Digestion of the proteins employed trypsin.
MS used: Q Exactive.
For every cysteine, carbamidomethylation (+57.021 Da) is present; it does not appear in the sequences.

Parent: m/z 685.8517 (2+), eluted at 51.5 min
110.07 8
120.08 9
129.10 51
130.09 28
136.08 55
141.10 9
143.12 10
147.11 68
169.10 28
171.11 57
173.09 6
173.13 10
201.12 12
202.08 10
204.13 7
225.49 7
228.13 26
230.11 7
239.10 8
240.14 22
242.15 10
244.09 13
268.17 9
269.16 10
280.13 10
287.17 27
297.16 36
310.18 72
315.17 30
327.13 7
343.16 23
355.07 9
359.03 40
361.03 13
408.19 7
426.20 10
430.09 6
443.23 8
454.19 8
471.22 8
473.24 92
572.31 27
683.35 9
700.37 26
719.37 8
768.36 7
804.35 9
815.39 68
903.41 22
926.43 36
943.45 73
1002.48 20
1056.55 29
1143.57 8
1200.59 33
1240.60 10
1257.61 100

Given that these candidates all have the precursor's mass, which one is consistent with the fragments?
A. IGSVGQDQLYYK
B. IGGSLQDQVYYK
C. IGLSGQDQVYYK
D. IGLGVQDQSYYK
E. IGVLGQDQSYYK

It's B: IGGSLQDQVYYK. Matches (b and y ions) = 6 for A, 14 for B, 10 for C, 6 for D and 6 for E.

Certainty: 0.99
Explained peaks: y1-H2O (129.10), y1-NH3 (130.09), immonium Y (136.08), a2 (143.12), y1 (147.11), b2 (171.11), int. SL-CO (173.13), int. SL (201.12), int. GGS (202.08), b3 (228.13), int. LQ (242.15), int. QD (244.09), a4 (287.17), b4-H2O (297.16), y2 (310.18), b4 (315.17), int. DQV (343.16), int. VYY (426.20), int. QDQV (471.22), y3 (473.24), y4 (572.31), y5-NH3 (683.35), y5 (700.37), y6 (815.39), y7-NH3 (926.43), y7 (943.45), y8 (1056.55), y9 (1143.57), y10 (1200.59), y11-NH3 (1240.60), y11 (1257.61)